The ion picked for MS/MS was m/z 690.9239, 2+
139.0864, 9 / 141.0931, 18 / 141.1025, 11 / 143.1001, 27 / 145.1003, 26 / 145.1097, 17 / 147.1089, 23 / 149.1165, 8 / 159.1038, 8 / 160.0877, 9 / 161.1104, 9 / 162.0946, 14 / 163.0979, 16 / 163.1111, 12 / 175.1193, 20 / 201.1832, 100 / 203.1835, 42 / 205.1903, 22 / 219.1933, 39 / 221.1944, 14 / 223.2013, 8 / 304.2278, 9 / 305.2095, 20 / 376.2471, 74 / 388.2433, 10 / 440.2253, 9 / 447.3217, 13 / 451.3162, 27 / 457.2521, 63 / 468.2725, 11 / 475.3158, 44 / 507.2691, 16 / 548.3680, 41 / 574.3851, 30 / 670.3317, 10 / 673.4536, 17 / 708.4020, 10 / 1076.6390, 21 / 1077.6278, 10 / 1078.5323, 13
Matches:
1) [iTRAQ8plex]-AVVVC[Carbamidomethyl]PK[iTRAQ8plex]	0.99
Formula: C48[13C]14H109N15[15N]2O15S | Error: -6.3 ppm | Bonds covered: 6 of 6 | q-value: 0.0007 | Protein: Heterogeneous nuclear ribonucleoprotein U (HNRNPU, Q00839) | Position in protein: 603-609 | Organism: Homo sapiens | Observed mass: 1379.833 Da
Ion assignments: 305.2095: cleaved tag | 376.2471: b1 | 447.3217: a2 | 451.3162: y1 | 475.3158: b2 | 548.3680: y2 | 574.3851: b3 | 673.4536: b4 | 708.4020: y3

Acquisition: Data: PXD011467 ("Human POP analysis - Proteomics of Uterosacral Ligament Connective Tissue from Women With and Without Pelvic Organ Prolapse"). This one is from Homo sapiens. Experimental condition: material: uterosacral ligament connective tissue. Protease: trypsin. Which instrument? Q Exactive.